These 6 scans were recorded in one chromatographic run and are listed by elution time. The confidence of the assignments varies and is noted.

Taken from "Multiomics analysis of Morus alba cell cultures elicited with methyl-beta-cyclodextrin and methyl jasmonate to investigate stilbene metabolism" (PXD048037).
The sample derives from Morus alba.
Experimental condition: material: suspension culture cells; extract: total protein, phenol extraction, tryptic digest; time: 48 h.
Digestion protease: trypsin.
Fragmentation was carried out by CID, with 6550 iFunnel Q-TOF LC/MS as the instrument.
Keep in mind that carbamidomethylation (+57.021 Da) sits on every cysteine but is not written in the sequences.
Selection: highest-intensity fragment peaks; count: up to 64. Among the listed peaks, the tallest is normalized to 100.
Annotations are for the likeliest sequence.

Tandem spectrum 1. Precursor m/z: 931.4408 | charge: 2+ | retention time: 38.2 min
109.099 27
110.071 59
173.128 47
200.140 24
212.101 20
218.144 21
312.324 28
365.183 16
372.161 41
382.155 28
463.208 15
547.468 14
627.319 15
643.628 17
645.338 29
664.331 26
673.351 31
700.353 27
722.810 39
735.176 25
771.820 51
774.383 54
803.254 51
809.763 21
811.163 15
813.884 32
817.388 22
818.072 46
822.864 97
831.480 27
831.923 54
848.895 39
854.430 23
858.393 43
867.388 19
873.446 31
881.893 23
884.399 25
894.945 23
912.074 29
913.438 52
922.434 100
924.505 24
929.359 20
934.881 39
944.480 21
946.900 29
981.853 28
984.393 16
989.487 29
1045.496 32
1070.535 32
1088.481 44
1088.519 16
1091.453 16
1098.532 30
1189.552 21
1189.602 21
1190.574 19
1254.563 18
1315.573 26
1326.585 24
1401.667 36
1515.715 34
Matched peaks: none
Matches: unidentified

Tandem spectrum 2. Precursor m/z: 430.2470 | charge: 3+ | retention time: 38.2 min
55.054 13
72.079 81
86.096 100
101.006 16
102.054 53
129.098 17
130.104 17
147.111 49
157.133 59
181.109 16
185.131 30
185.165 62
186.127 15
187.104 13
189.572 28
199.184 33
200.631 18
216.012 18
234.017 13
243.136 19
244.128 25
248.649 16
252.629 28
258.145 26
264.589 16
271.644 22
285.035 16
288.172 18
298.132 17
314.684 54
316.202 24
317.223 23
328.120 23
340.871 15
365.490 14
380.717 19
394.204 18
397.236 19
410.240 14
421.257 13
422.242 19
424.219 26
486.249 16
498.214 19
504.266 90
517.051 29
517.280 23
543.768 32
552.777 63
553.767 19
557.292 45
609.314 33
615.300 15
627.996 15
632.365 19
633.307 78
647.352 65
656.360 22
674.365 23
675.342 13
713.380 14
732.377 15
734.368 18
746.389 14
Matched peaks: none
Matches: no confident match

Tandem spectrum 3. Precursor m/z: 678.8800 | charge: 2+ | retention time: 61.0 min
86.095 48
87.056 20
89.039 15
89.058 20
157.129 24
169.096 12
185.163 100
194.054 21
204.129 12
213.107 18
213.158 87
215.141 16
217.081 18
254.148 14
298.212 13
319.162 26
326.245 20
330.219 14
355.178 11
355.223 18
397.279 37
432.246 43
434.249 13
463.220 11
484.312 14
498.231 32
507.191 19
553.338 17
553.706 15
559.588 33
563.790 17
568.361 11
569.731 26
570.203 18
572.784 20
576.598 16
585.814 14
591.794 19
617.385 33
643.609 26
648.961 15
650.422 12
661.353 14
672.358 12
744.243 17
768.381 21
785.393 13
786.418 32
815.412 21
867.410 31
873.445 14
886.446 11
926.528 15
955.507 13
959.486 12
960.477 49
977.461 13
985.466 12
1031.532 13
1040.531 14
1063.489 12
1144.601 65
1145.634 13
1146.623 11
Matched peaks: none
Matches: unknown

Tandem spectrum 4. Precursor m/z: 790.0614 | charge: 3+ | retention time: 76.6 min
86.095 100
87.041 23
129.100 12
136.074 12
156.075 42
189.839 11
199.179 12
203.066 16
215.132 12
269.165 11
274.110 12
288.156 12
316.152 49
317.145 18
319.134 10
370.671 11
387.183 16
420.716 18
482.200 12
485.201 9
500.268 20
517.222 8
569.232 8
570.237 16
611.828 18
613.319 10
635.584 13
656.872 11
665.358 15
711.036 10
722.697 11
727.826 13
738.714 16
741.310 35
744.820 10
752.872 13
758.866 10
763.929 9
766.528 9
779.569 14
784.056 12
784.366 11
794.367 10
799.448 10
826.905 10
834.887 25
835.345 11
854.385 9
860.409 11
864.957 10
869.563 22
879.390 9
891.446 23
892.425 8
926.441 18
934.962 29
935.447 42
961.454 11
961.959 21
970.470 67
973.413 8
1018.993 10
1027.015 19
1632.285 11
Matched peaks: none
Matches: none found

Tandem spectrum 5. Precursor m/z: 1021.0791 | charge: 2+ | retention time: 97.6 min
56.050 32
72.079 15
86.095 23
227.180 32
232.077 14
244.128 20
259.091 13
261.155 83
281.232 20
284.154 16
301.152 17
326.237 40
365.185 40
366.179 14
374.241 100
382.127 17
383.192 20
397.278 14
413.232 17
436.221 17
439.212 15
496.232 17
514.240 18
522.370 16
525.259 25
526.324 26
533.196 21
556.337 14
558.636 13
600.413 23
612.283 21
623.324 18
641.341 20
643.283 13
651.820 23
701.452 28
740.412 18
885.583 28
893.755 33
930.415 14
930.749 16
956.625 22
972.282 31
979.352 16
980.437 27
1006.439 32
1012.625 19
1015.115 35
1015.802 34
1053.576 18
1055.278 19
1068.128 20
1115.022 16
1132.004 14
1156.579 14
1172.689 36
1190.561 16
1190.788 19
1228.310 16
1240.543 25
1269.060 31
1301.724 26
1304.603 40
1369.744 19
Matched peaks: none
Matches: no reliable match

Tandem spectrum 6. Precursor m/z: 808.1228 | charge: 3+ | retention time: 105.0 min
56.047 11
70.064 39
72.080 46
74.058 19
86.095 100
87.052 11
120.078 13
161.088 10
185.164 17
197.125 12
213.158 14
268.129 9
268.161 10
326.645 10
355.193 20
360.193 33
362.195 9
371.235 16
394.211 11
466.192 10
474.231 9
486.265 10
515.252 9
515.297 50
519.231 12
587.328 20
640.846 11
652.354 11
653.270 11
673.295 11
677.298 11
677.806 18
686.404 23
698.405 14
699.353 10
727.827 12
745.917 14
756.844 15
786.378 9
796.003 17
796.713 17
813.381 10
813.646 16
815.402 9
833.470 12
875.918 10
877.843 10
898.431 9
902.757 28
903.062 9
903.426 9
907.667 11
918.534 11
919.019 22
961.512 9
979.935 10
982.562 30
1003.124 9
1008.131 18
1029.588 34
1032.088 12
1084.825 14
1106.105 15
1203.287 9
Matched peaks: imm. P 70.064, imm. V 72.080, imm. L/I 86.095, a2 185.164, b2 213.158, b3 360.193, y9++ 515.297, b6 587.328, b12++ 640.846, y6 686.404, b14++ 745.917, y7 833.470, y16++ 918.534, y18++ 982.562, y9 1029.588, y19++ 1032.088
Matches:
#1 LVM(ox)VGAPEKPLELPVFPLLMGR	90%
Error: -2.6 ppm
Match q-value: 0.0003
Order not fixed by the main ion series: L1-V2, G5-A6, P7-E12, P17-R22